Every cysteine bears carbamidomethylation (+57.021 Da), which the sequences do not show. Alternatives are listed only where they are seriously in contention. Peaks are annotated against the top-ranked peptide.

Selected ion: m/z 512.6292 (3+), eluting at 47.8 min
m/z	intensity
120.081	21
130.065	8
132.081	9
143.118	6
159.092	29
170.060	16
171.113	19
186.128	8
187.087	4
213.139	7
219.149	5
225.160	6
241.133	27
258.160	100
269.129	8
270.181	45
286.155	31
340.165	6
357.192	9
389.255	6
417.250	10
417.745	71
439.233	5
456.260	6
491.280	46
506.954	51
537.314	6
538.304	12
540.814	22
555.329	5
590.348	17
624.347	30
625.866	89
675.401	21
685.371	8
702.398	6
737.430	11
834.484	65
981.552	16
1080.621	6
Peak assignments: 537.314 (y4), 624.347 (y5), 737.430 (y6), 834.484 (y7), 417.745 (y7²⁺), 981.552 (y8), 491.280 (y8²⁺), 1080.621 (y9), 540.814 (y9²⁺), 590.348 (y10²⁺), 625.866 (y11²⁺), 675.401 (y12²⁺), 286.155 (b2), 357.192 (b3), 456.260 (b4), 555.329 (b5), 702.398 (b6), 258.160 (a2), 506.954 (p-NH3³⁺), 143.118 (internal-VA-CO), 171.113 (internal-VA), 270.181 (internal-VAV), 417.250 (internal-AVVF), 120.081 (imm. F), 159.092 (imm. W)
Best hit: WVAVVFPLSYRAK
Probability: 99%
Chemical formula: C76H114N18O16 | Precursor error: -0.2 ppm | Observed mass: 1534.866 Da | Order taken from the database: Y10-K13

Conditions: Sample conditions: run type: standard. Spectra were acquired by HCD fragmentation. The sample consists of synthetic peptides.